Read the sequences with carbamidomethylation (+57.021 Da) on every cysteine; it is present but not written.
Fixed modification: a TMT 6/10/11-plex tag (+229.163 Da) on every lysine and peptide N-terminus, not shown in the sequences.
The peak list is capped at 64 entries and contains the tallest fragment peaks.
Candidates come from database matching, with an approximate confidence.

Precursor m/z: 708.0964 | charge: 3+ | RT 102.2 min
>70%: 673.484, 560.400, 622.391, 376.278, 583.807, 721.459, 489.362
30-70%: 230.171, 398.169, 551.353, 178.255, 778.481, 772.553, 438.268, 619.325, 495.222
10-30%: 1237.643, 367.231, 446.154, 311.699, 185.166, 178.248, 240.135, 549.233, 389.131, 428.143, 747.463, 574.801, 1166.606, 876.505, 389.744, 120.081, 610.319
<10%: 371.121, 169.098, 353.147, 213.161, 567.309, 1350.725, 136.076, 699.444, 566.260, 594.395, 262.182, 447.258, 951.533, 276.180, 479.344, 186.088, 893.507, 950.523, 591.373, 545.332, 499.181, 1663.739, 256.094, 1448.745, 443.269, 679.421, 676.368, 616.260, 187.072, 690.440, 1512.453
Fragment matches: y1 376.278 | y2 489.362 | y3 560.400 | y4 673.484 | y5 772.553 | b1 367.231 | b2 438.268 | b3 551.353 | b3^2+ 276.180 | b4 622.391 | b4^2+ 311.699 | b5 721.459 | b6 778.481 | b6^2+ 389.744 | b7 893.507 | b7^2+ 447.258 | b8 950.523 | b10 1166.606 | b10^2+ 583.807 | b11 1237.643 | b11^2+ 619.325 | b12 1350.725 | b10-18^2+ 574.801 | b11-18^2+ 610.319 | a4 594.395 | internal-LV-28 185.166 | internal-DA 187.072 | internal-LV 213.161 | internal-N(deam)GTD 389.131 | whole tag 230.171 | b8 isotope 951.533
Match: HAIAVGN(deam)GTDALVIALK (very high)
Molecular formula: C90[13C]8H166N22[15N]2O27 | Calculated monoisotopic mass: 2121.2563 Da | Error: +5.2 ppm | Bond coverage: 15 of 16 | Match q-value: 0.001 | Protein match: Glutamine--scyllo-inositol transaminase (Dhaf_4493, B8FWJ6) | Location: 53-69 | Taxon: Desulfitobacterium hafniense | Observed mass: 2121.267 Da | Residues the ladder does not order: T9-D10

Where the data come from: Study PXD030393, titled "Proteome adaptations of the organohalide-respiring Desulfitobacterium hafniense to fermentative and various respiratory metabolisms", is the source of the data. Sampled organism(s): Desulfitobacterium hafniense DCB-2. Conditions of this sample: strain: DCB-2; material: cells; extract: OFF-Gel peptide fraction; fraction: 03. Cleavage enzyme: trypsin. The instrument in this experiment was Orbitrap Fusion Lumos; ions were fragmented by HCD.